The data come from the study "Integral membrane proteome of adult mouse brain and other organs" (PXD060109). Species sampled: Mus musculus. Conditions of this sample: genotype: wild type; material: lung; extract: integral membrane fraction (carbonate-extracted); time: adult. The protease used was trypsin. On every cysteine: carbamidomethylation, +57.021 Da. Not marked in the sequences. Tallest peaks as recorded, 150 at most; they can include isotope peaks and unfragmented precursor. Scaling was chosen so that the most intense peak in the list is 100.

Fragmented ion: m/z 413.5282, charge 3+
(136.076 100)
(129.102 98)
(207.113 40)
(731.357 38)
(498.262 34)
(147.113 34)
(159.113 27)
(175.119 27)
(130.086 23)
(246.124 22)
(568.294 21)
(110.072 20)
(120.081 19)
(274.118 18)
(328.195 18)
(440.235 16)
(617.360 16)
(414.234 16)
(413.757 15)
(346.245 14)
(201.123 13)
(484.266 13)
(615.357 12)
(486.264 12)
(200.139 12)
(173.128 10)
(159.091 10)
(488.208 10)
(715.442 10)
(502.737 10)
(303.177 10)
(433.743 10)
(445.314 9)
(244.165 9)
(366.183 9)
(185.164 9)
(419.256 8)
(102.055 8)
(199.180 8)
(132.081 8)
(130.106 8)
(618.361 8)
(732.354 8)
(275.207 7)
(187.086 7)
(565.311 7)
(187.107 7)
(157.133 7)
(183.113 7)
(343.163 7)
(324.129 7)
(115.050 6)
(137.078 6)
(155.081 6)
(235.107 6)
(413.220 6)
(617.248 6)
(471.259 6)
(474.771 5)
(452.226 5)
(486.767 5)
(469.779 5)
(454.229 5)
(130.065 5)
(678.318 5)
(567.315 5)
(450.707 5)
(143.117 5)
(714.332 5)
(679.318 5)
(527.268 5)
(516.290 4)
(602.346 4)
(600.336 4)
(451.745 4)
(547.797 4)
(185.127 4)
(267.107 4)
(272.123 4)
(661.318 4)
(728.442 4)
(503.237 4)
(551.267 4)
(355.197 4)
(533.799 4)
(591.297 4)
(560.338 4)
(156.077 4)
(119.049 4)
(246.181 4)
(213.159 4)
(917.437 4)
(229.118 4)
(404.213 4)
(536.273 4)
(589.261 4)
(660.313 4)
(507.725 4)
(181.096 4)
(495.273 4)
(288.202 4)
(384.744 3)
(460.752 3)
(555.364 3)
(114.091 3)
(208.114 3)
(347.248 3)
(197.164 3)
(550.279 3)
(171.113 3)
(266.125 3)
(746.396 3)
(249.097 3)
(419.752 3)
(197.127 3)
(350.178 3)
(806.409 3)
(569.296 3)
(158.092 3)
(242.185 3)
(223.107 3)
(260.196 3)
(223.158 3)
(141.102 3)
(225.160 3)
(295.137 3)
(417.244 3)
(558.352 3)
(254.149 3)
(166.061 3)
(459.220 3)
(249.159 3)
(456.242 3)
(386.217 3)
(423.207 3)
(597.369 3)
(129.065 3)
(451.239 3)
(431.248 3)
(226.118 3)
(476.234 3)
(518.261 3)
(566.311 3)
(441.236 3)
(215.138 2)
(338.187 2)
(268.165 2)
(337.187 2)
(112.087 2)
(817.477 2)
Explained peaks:
m/z 175.119: y1 +R
m/z 303.177: y2 +Q
m/z 440.235: y3 +H
m/z 568.294: y4 +Q
m/z 731.357: y5 +Y
m/z 366.183: y5^2
m/z 917.437: y6 +W
m/z 459.220: y6^2
m/z 502.737: y7^2 +S
m/z 235.107: b2 +AY
m/z 158.092: y1-NH3
m/z 423.207: y3-NH3
m/z 550.279: y4-H2O
m/z 551.267: y4-NH3
m/z 714.332: y5-NH3
m/z 450.707: y6-NH3^2
m/z 207.113: a2
m/z 110.072: immonium H
m/z 112.087: immonium R-NH3
m/z 136.076: immonium Y
m/z 159.091: immonium W
m/z 137.078: immonium Y iso1
m/z 208.114: a2 iso1
m/z 441.236: y3 iso1
m/z 503.237: y7^2 iso1
m/z 569.296: y4 iso1
m/z 732.354: y5 iso1
Putative IDs: {"AYSWYQHQR": "near certain, 99%"}
Modifications: none | Molecular formula: C57H75N17O15 | Precursor error: -0.1 ppm | Share of listed intensity explained: 29% | Backbone bonds with an ion: 7 of 8 | Observed mass: 1237.563 Da
Probably co-isolated: IKGEHPGLSIGDVAKK, 4+, precursor 412.99. Ions: y1 147.113, b2 242.185, y2 275.207, y3 346.245, y4 445.314, y5 560.338, b5 565.311, y6 617.360, y8 817.477